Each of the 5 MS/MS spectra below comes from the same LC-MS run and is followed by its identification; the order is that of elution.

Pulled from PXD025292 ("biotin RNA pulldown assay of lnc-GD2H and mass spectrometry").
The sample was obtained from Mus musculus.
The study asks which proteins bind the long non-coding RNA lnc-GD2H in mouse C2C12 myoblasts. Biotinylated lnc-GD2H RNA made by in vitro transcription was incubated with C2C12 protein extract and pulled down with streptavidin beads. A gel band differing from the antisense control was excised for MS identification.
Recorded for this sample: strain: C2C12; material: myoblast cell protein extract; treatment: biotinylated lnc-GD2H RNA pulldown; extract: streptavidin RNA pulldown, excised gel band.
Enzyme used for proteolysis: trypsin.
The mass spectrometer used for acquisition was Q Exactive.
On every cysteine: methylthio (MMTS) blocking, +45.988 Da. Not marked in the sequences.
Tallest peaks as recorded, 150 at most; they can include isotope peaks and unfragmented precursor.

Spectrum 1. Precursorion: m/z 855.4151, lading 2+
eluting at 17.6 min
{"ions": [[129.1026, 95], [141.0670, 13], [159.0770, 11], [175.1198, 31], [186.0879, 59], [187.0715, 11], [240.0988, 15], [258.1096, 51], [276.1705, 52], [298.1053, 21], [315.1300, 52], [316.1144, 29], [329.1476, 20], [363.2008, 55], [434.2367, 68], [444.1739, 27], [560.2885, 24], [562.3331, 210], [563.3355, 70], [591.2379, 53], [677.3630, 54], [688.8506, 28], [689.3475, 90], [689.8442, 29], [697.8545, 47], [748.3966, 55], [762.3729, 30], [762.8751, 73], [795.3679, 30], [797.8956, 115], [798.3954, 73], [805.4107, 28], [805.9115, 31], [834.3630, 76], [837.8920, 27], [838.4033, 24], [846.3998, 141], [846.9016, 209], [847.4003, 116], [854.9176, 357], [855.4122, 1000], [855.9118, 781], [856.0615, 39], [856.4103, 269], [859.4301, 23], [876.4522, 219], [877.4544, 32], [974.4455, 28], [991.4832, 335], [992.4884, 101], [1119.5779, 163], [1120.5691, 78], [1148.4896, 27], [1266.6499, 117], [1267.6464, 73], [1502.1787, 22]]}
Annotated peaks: 159.0770 is a2; 175.1198 is y1; 187.0715 is b2; 240.0988 is internal-EQ-H2O; 258.1096 is internal-EQ; 276.1705 is y2; 298.1053 is b3-H2O; 315.1300 is internal-DQA; 316.1144 is b3; 329.1476 is internal-AEQ; 363.2008 is y3; 434.2367 is y4; 444.1739 is b4; 560.2885 is y10++; 562.3331 is y5; 563.3355 is y5 iso1; 591.2379 is b5; 677.3630 is y6; 688.8506 is y12-H2O++; 689.3475 is y12-NH3++; 689.8442 is y12-NH3++ iso1; 697.8545 is y12++; 748.3966 is y7; 762.3729 is y13++; 797.8956 is y14++; 798.3954 is y14++ iso1; 834.3630 is b7; 846.3998 is parent-H2O++; 846.9016 is parent-NH3++; 847.4003 is parent-NH3++ iso1; 855.4122 is parent++; 855.9118 is parent++ iso1; 856.4103 is parent++ iso2; 859.4301 is y8-NH3; 876.4522 is y8; 877.4544 is y8 iso1; 974.4455 is y9-NH3; 991.4832 is y9; 992.4884 is y9 iso1; 1119.5779 is y10; 1148.4896 is b10; 1266.6499 is y11; 1267.6464 is y11 iso1
Proposed peptides:
#1 N(+0.98)AEQFKDQADKASTR, probability 90%

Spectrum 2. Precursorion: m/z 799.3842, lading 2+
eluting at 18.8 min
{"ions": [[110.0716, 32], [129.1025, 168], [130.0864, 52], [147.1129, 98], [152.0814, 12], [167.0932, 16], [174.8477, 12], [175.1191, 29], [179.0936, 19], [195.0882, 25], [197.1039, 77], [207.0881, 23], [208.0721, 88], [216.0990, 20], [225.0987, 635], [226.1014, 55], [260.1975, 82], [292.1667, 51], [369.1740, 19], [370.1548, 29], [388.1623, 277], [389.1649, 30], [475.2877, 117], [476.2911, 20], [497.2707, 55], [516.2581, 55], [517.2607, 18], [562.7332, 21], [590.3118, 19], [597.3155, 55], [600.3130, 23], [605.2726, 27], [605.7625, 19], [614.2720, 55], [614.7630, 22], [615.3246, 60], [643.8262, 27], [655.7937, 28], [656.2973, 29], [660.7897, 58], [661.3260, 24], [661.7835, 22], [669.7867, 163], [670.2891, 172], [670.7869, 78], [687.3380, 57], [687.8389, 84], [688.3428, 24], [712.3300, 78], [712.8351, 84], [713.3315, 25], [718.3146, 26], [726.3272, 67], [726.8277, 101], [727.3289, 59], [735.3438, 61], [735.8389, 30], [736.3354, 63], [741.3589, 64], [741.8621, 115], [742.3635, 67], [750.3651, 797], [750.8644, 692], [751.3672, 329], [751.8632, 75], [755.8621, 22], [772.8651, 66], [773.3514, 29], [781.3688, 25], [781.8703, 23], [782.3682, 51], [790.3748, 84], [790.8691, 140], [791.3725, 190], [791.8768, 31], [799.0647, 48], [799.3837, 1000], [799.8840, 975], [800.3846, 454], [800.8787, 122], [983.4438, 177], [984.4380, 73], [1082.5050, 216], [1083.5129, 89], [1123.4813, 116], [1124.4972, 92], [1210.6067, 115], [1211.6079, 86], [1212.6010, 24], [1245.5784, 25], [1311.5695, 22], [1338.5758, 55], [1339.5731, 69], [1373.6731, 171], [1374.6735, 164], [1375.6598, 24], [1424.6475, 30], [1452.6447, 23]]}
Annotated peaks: 110.0716 is imm H; 129.1025 is y1-H2O; 130.0864 is y1-NH3; 147.1129 is y1; 197.1039 is a2; 207.0881 is b2-H2O; 216.0990 is internal-SQ; 225.0987 is b2; 226.1014 is b2 iso1; 260.1975 is y2; 292.1667 is internal-YK; 370.1548 is b3-H2O; 388.1623 is b3; 389.1649 is b3 iso1; 475.2877 is y4; 476.2911 is y4 iso1; 516.2581 is b4; 517.2607 is b4 iso1; 590.3118 is y5; 597.3155 is b5-H2O; 605.7625 is b11++; 615.3246 is b5; 660.7897 is b12-H2O++; 669.7867 is b12++; 670.2891 is b12++ iso1; 670.7869 is b12++ iso2; 687.3380 is y12++; 687.8389 is y12++ iso1; 688.3428 is y12++ iso2; 726.3272 is b13++; 726.8277 is b13++ iso1; 727.3289 is b13++ iso2; 755.8621 is y13++; 790.3748 is parent-H2O++; 790.8691 is parent-NH3++; 791.3725 is parent-NH3++ iso1; 791.8768 is parent-NH3++ iso2; 799.3837 is parent++; 799.8840 is parent++ iso1; 800.3846 is parent++ iso2; 983.4438 is y9; 1082.5050 is y10; 1083.5129 is y10 iso1; 1123.4813 is b10; 1210.6067 is y11; 1211.6079 is y11 iso1; 1212.6010 is y11 iso2; 1338.5758 is b12; 1339.5731 is b12 iso1; 1373.6731 is y12; 1374.6735 is y12 iso1
Proposed peptides:
#1 SHYKVGENADSQIK with a sodium ion in place of a proton (+21.982 Da); the site is not settled, probability 90%

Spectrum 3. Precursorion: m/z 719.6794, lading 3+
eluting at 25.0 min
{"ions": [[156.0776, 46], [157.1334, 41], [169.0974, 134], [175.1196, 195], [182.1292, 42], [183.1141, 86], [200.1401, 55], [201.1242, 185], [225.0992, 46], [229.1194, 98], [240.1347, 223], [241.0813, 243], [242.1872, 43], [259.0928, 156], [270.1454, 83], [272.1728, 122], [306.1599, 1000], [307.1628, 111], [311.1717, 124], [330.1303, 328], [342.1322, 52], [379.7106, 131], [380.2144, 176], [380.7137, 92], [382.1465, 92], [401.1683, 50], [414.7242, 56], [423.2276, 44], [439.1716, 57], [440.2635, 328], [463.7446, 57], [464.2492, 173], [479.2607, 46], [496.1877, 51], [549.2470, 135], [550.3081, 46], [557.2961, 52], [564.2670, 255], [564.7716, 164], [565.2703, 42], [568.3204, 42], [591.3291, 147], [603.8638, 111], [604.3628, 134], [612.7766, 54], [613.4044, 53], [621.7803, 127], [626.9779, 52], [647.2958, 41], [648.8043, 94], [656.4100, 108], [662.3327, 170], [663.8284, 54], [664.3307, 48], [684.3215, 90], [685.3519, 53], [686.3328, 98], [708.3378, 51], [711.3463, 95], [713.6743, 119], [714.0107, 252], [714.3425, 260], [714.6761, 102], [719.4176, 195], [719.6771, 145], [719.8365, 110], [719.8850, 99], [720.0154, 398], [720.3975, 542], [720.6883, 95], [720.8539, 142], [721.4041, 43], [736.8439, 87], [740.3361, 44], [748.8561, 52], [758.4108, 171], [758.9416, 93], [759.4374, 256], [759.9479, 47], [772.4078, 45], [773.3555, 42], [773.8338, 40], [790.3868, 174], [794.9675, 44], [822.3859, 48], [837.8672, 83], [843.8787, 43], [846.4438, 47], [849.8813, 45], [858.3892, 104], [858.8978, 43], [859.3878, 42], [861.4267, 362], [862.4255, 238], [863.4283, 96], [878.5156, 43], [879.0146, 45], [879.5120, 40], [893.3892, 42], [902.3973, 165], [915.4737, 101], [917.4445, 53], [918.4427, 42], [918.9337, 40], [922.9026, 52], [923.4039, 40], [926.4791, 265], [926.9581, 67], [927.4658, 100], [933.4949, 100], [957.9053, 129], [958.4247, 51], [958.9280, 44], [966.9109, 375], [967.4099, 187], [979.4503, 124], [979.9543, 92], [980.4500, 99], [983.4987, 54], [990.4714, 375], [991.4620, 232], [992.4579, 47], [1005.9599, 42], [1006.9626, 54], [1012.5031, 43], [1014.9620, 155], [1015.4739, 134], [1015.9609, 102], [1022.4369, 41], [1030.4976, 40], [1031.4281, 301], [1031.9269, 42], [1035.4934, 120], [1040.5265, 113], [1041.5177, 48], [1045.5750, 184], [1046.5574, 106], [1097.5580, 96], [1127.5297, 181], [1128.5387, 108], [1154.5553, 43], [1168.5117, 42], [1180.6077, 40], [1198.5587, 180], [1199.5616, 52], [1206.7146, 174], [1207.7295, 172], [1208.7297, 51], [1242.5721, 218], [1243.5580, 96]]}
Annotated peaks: 175.1196 is y1; 182.1292 is b2-H2O; 183.1141 is b2-NH3; 200.1401 is b2; 270.1454 is b5-H2O++; 306.1599 is y2; 307.1628 is y2 iso1; 549.2470 is y4; 557.2961 is b5; 564.2670 is y9++; 564.7716 is y9++ iso1; 565.2703 is y9++ iso2; 612.7766 is y10-H2O++; 621.7803 is y10++; 648.8043 is b11++; 662.3327 is y5; 684.3215 is b12++; 686.3328 is b6; 713.6743 is parent-H2O+++; 714.0107 is parent-NH3+++; 714.3425 is parent-NH3+++ iso1; 714.6761 is parent-NH3+++ iso2; 719.6771 is parent+++; 773.3555 is y6-NH3; 790.3868 is y6; 849.8813 is y14-NH3++; 858.3892 is y14++; 858.8978 is y14++ iso1; 861.4267 is y7; 862.4255 is y7 iso1; 863.4283 is y7 iso2; 915.4737 is b8; 917.4445 is b16-H2O++; 922.9026 is y15++; 923.4039 is y15++ iso1; 979.4503 is y16++; 979.9543 is y16++ iso1; 980.4500 is y16++ iso2; 990.4714 is y8; 1005.9599 is y17-H2O++; 1012.5031 is b9-H2O; 1014.9620 is y17++; 1030.4976 is b9; 1127.5297 is y9; 1128.5387 is y9 iso1; 1242.5721 is y10
Proposed peptides:
#1 KALEDETKN(+0.98)HEAQIQDMR, probability 99%

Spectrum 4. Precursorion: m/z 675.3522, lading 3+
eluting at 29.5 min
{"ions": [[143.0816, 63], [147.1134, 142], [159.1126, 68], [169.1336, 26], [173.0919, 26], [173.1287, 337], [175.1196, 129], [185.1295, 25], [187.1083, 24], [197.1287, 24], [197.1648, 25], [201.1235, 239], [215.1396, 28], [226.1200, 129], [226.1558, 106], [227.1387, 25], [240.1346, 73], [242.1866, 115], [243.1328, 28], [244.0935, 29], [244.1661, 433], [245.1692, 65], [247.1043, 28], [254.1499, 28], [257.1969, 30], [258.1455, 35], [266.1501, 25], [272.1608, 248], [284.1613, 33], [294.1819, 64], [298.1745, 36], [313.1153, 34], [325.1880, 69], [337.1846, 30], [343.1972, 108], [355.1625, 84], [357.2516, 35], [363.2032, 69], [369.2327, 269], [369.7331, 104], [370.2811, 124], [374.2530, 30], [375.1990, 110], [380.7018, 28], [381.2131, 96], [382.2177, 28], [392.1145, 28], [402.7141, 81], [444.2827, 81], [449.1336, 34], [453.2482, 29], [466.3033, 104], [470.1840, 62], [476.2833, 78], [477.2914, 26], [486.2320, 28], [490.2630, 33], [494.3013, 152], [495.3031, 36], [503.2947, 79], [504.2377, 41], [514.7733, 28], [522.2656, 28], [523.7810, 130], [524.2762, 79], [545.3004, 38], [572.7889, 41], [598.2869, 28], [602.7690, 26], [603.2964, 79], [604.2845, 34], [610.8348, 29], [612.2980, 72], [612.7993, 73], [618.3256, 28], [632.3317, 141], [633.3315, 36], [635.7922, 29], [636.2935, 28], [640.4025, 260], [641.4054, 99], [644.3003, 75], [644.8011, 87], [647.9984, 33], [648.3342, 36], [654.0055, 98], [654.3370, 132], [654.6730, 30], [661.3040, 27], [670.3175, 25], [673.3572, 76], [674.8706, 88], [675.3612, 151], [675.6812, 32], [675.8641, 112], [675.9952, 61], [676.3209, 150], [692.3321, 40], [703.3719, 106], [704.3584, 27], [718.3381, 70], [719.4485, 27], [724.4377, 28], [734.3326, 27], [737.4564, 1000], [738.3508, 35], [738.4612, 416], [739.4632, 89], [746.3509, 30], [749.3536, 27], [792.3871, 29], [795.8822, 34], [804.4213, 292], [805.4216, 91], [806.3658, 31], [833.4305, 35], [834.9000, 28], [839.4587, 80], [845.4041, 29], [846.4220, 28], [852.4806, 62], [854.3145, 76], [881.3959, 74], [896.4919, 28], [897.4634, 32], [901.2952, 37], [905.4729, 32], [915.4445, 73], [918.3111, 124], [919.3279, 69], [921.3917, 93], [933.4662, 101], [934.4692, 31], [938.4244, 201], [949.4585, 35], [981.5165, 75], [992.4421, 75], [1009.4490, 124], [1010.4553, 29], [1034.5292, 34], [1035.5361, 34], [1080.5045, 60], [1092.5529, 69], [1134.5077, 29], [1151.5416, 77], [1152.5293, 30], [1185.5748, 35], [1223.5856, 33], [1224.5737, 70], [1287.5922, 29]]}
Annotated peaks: 147.1134 is y1; 226.1558 is y2-H2O; 227.1387 is y2-NH3; 242.1866 is b2; 244.1661 is y2; 245.1692 is y2 iso1; 266.1501 is internal-PVS-H2O; 284.1613 is internal-PVS; 294.1819 is internal-PPV; 298.1745 is internal-SLP; 355.1625 is internal-PQE; 357.2516 is y3; 369.2327 is y7++; 369.7331 is y7++ iso1; 370.2811 is b3; 381.2131 is internal-PPVS; 382.2177 is internal-PPVS iso1; 392.1145 is internal-M(+15.99)ED; 444.2827 is y4; 449.1336 is internal-EN(+0.98)GM(+15.99); 494.3013 is internal-PPVSL; 495.3031 is internal-PPVSL iso1; 522.2656 is b9++; 635.7922 is b11-NH3++; 636.2935 is b11-NH3++ iso1; 640.4025 is y6; 641.4054 is y6 iso1; 644.3003 is b11++; 644.8011 is b11++ iso1; 719.4485 is y7-H2O; 724.4377 is b6; 737.4564 is y7; 738.4612 is y7 iso1; 739.4632 is y7 iso2; 839.4587 is b7; 852.4806 is y8; 896.4919 is b8; 981.5165 is y9; 1185.5748 is y11; 1223.5856 is b11-CH4SO; 1287.5922 is b11
Proposed peptides:
#1 KLKPQEN(+0.98)GM(+15.99)EDPPVSLPK, probability 95%

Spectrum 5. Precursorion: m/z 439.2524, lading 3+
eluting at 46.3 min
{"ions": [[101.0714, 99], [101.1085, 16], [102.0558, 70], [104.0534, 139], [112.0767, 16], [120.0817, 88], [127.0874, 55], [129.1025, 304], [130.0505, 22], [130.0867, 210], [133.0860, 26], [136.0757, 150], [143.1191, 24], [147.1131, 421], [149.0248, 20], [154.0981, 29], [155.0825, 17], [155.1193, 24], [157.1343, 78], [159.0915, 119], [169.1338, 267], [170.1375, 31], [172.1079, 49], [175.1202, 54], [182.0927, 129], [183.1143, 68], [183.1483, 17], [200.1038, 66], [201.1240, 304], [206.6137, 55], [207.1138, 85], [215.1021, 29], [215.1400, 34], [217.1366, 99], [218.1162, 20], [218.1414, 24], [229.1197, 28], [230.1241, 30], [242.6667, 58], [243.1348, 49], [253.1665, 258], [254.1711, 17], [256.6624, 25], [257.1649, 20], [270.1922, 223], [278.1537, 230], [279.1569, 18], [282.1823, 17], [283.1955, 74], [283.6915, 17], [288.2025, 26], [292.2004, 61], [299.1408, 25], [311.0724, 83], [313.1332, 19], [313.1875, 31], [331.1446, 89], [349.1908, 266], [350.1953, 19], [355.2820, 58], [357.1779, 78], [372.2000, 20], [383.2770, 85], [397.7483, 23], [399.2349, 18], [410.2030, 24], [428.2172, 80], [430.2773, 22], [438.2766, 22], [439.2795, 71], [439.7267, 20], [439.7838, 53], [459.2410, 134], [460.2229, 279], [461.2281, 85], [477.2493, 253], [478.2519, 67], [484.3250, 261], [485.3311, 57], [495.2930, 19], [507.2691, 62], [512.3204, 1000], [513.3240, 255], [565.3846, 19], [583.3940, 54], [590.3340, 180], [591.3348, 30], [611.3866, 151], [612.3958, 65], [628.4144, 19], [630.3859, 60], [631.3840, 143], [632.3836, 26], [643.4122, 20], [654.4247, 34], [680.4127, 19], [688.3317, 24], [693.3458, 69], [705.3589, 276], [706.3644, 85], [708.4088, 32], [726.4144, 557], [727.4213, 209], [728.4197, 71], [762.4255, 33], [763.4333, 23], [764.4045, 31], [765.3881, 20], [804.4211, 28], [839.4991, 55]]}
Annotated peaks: 101.0714 is imm Q; 101.1085 is imm K; 102.0558 is imm E; 104.0534 is imm M; 127.0874 is b2-NH3++; 129.1025 is y1-H2O; 130.0867 is y1-NH3; 147.1131 is y1; 172.1079 is internal-QA-CO; 200.1038 is internal-QA; 201.1240 is internal-EV-CO; 215.1021 is internal-VN(+0.98); 215.1400 is internal-LE-CO; 229.1197 is internal-EV; 243.1348 is internal-LE; 253.1665 is b2-NH3; 254.1711 is b2-NH3 iso1; 256.6624 is b4++; 270.1922 is b2; 278.1537 is y2; 279.1569 is y2 iso1; 313.1875 is internal-LQA; 331.1446 is internal-QAM; 349.1908 is y3; 350.1953 is y3 iso1; 355.2820 is a3; 357.1779 is internal-N(+0.98)LQ; 383.2770 is b3; 399.2349 is internal-RLE; 428.2172 is internal-N(+0.98)LQA; 459.2410 is y4-H2O; 460.2229 is y4-NH3; 461.2281 is y4-NH3 iso1; 477.2493 is y4; 478.2519 is y4 iso1; 484.3250 is a4; 485.3311 is a4 iso1; 495.2930 is b4-NH3; 512.3204 is b4; 513.3240 is b4 iso1; 583.3940 is a5; 590.3340 is y5; 591.3348 is y5 iso1; 611.3866 is b5; 612.3958 is b5 iso1; 688.3317 is y6-NH3; 705.3589 is y6; 706.3644 is y6 iso1; 708.4088 is b6-H2O; 726.4144 is b6; 727.4213 is b6 iso1; 728.4197 is b6 iso2; 804.4211 is y7; 839.4991 is b7
Proposed peptides:
#1 LRLEVN(+0.98)LQAMK, probability 99%